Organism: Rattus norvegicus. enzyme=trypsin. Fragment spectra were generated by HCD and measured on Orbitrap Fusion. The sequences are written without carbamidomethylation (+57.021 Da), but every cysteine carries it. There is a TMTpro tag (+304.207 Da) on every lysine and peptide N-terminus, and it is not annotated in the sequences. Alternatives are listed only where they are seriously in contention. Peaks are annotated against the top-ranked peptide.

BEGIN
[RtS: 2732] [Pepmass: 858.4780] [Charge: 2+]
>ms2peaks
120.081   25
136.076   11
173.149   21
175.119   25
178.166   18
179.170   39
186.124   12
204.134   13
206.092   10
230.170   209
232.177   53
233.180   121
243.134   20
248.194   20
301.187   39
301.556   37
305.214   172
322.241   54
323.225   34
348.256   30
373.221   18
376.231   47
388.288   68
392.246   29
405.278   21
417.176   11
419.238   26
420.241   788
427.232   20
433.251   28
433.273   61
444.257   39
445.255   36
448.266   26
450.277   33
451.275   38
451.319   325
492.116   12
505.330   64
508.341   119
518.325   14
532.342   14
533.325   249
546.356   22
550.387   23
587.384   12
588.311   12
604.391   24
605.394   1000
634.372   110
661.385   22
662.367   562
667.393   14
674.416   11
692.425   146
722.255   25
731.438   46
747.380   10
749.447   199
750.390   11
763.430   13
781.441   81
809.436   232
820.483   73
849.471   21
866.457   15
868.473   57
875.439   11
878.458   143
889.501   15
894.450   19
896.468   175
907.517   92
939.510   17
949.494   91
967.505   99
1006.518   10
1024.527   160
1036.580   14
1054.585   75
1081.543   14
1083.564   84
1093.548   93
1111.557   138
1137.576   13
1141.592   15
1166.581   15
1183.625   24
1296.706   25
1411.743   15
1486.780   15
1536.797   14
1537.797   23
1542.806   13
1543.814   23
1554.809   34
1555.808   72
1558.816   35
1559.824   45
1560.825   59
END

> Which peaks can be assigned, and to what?
120.081 [F immonium]; 243.134 [int. LE]; 305.214 [cleaved tag]; 392.246 [a1]; 420.241 [b1]; 445.255 [y7-H2O(2+)]; 451.319 [y1]; 505.330 [a2]; 508.341 [y2]; 533.325 [b2]; 587.384 [y3-H2O]; 605.394 [y3]; 634.372 [a3]; 662.367 [b3]; 674.416 [y4-H2O]; 692.425 [y4]; 731.438 [y5-H2O]; 749.447 [y5]; 781.441 [a4]; 809.436 [b4]; 820.483 [y6]; 849.471 [p-H2O(2+)]; 868.473 [a5]; 878.458 [b5-H2O]; 889.501 [y7-H2O]; 896.468 [b5]; 907.517 [y7]; 939.510 [a6]; 949.494 [b6-H2O]; 967.505 [b6]; 1006.518 [b7-H2O]; 1024.527 [b7]; 1036.580 [y8-H2O]; 1054.585 [y8]; 1083.564 [a8]; 1093.548 [b8-H2O]; 1111.557 [b8]; 1183.625 [y9]; 1296.706 [y10]

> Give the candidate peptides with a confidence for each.
- DLEFSAGSPGK (high)

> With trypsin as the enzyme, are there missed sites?
There are none.